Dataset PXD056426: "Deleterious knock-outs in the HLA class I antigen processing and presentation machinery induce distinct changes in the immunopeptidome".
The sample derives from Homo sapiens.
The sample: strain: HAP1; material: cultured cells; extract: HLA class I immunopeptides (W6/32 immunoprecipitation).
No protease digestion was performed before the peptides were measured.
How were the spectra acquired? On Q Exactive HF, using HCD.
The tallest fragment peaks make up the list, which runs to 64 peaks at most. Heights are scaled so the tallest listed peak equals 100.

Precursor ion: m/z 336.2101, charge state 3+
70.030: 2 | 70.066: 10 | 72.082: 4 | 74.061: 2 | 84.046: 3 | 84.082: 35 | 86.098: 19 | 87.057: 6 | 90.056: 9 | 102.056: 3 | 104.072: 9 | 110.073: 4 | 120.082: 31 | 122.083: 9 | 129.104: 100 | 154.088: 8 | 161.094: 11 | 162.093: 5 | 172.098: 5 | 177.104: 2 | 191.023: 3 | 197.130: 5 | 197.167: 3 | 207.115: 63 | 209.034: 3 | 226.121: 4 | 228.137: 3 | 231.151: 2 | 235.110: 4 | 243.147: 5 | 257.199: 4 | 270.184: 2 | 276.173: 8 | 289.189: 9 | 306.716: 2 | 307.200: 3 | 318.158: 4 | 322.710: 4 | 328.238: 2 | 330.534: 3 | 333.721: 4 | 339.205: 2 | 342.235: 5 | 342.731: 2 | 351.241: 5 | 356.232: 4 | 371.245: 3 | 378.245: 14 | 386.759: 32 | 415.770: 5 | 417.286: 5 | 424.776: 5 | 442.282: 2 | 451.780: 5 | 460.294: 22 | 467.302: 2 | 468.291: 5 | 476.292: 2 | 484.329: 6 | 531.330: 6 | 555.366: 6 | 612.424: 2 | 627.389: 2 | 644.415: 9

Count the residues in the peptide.
Its length is 9 residues.

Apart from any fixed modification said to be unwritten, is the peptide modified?
No, there is none to report.

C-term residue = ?
Residue: alanine (A).

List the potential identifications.
SFKLNKKAA
Assignment confidence: 99%

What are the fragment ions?
| m/z | ion |
|---|---|
| 90.06 | y1 |
| 161.09 | y2 |
| 289.19 | y3 |
| 417.29 | y4 |
| 531.33 | y5 |
| 644.42 | y6 |
| 322.71 | y6²⁺ |
| 386.76 | y7²⁺ |
| 460.29 | y8²⁺ |
| 307.20 | y8³⁺ |
| 235.11 | b2 |
| 476.29 | b4 |
| 627.39 | y6-NH3 |
| 378.25 | y7-NH3²⁺ |
| 451.78 | y8-NH3²⁺ |
| 207.12 | a2 |
| 330.53 | p-NH3³⁺ |
| 228.14 | LN internal |
| 243.15 | NK internal |
| 257.20 | KK internal |
| 276.17 | FK internal |
| 328.24 | KKA internal |
| 356.23 | KLN internal |
| 371.25 | NKK internal |
| 442.28 | NKKA internal |
| 484.33 | KLNK internal |
| 84.08 | imm. K-NH3 |
| 86.10 | imm. L/I |
| 87.06 | imm. N |
| 120.08 | imm. F |